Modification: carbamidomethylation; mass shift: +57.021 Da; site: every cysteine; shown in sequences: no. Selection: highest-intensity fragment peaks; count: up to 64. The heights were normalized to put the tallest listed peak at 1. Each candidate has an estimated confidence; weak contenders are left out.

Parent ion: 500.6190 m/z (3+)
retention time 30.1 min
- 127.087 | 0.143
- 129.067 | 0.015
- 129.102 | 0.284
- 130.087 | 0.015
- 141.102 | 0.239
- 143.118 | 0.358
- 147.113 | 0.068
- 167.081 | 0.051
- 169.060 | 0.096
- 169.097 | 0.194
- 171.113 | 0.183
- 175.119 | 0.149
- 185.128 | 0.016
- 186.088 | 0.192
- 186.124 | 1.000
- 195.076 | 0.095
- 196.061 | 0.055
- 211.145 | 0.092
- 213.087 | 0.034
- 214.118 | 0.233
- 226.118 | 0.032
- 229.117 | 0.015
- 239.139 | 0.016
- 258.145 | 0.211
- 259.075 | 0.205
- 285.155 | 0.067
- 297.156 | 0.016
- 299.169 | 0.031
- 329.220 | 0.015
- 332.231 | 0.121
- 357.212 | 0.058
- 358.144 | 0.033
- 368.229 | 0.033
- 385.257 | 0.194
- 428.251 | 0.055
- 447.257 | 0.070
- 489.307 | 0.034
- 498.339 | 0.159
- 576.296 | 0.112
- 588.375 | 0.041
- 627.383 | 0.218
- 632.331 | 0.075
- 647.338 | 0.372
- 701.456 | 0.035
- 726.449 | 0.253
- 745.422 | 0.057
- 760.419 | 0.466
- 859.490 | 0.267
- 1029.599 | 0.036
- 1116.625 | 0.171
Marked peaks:
186.124: a2
760.419: y7
647.338: y6
143.118: internal VA-CO
129.102: y1-H2O
859.490: y8
214.118: b2
258.145: internal AVS
171.113: internal VA
1116.625: y11
332.231: y3
576.296: y5
447.257: y4
147.113: y1
285.155: b3
357.212: internal VAVS
1029.599: y10
185.128: internal LA
130.087: y1-NH3
Sequences that fit:
1) NVAVSGLVLAEDGKK (prob. 99%)
Calculated mass: 1498.8355 Da; Intensity explained: 59%; Backbone bonds with an ion: 11 of 14; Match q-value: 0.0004; Source protein: isoleucine--tRNA ligase (LMXM_36_5620, E9ATZ6); Protein positions: 626-640; Neutral mass: 1498.835 Da; Residues the ladder does not order: N1-V2, G6-L7, G13-K14

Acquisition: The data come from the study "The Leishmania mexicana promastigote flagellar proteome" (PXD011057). Sample: Leishmania mexicana MHOM/GT/2001/U1103. Experimental condition: run type: fraction series; time: promastigote stage; material: deflagellated cell bodies; extract: detergent-soluble (1% octylglucoside supernatant); fraction: gel slice 3. For digestion, trypsin was used. Measurements were performed with Q Exactive as the instrument.